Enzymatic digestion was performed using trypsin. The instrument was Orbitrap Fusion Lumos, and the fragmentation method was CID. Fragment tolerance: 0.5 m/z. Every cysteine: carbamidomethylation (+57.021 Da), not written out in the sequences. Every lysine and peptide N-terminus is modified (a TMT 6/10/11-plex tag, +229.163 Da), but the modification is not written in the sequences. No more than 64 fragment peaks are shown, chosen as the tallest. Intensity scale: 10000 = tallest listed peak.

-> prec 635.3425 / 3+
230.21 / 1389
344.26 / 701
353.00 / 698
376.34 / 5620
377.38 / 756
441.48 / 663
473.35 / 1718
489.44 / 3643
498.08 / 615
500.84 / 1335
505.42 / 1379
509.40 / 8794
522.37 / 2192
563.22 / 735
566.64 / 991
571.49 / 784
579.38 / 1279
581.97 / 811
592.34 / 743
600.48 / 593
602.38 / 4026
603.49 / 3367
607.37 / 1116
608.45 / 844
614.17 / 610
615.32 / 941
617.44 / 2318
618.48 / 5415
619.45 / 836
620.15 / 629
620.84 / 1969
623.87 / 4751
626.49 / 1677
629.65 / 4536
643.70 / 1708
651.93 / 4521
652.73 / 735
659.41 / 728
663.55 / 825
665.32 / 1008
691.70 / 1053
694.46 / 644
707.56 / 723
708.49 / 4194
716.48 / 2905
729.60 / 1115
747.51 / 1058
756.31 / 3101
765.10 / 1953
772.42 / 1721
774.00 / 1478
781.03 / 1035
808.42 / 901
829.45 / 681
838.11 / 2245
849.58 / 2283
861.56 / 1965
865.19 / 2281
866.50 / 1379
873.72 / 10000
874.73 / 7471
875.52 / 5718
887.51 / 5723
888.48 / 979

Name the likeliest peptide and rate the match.
1) NEEGLDRNEEIK, 99%

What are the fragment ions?
376.34 y1, 489.44 y2, 618.48 y3, 747.51 y4, 861.56 y5, 509.40 y6++, 651.93 y9++, 716.48 y10++, 781.03 y11++, 344.26 b1, 473.35 b2, 602.38 b3, 659.41 b4, 887.51 b6, 522.37 b7++, 579.38 b8++, 708.49 b10++, 765.10 b11++, 600.48 y3-H2O, 707.56 y10-H2O++, 629.65 p-H2O+++, 377.38 y1 isotope, 619.45 y3 isotope, 888.48 b6 isotope

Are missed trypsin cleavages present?
Cleavage did not occur after R7; the total is 1.

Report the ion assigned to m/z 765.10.
Peak m/z 765.10 -> b11++: the first 11 residues (NEEGLDRNEEI), charge 2+.

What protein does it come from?
A-kinase anchor protein 1, mitochondrial (AKAP1, Q92667), residues 334 to 345.